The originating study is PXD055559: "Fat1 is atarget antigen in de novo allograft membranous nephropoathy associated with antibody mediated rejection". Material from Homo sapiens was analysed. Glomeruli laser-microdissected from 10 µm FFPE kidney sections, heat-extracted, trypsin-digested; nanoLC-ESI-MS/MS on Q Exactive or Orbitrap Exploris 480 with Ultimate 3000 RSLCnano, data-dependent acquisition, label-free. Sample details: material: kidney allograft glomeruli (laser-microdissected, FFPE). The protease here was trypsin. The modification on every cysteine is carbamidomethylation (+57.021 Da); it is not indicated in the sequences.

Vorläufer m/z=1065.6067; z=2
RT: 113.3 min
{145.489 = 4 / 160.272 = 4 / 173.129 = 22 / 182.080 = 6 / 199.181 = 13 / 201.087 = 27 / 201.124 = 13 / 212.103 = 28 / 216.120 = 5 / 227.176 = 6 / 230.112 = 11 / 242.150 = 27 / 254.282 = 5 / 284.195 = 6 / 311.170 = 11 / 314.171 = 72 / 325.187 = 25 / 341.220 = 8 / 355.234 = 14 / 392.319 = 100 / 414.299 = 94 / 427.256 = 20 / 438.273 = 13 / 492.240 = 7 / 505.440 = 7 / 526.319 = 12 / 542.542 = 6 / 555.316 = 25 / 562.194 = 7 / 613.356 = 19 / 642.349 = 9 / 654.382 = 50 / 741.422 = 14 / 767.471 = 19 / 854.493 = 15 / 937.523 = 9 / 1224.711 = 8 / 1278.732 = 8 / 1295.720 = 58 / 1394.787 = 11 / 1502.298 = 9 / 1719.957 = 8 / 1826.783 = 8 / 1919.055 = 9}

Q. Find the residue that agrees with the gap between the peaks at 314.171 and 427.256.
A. The interval measures 113.085 and matches leucine or isoleucine (L/I), residue mass 113.084.

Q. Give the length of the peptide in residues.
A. A total of 19 residues.

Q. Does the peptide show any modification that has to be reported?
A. Negative.

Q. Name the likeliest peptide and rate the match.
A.
* AELLQVLQSLEAVLIQTVY: 99%

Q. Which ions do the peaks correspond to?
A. 182.080 is y1+ | 201.087 is b2+ | 314.171 is b3+ | 427.256 is b4+ | 555.316 is b5+ | 654.382 is b6+ | 767.471 is b7+ | 1295.720 is b12+ | 1394.787 is b13+ | 492.240 is y4-H2O+ | 284.195 is int AVL | 341.220 is int LQV | 355.234 is int LLQ

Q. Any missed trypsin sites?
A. No missed sites.

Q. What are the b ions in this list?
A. b2, b3, b4, b5, b6, b7, b12 and b13.

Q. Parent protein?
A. Basement membrane-specific heparan sulfate proteoglycan core protein (HSPG2, P98160), residues 680 to 698.